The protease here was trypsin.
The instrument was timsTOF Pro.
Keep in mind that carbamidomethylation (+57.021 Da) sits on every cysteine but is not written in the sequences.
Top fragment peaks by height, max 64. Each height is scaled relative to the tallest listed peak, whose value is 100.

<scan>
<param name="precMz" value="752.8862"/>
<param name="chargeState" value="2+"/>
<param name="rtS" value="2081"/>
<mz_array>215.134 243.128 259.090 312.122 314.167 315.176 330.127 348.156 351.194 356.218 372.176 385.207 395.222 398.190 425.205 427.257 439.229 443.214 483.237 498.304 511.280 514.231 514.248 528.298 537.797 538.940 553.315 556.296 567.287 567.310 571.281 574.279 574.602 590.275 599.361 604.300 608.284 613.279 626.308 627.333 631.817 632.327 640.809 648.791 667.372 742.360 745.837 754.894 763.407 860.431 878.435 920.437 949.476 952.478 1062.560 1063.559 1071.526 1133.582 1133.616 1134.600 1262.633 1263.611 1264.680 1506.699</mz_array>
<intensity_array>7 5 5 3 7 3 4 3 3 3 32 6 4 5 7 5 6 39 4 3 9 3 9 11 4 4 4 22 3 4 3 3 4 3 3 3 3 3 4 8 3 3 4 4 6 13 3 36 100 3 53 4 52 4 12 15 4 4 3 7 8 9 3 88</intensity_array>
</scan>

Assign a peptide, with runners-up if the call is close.
LEEALADPNLYTR, 0.99

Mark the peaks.
259.090 -> internal EE, 330.127 -> internal EEA, 372.176 -> b3, 385.207 -> internal EALA, 425.205 -> b4-18, 439.229 -> y3, 443.214 -> b4, 528.298 -> a5, 556.296 -> b5, 627.333 -> b6, 631.817 -> y11^2+, 742.360 -> b7, 763.407 -> y6, 860.431 -> y7-18, 878.435 -> y7, 949.476 -> y8, 1062.560 -> y9, 1133.582 -> y10, 1262.633 -> y11

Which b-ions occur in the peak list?
b3, b4, b5, b6 and b7.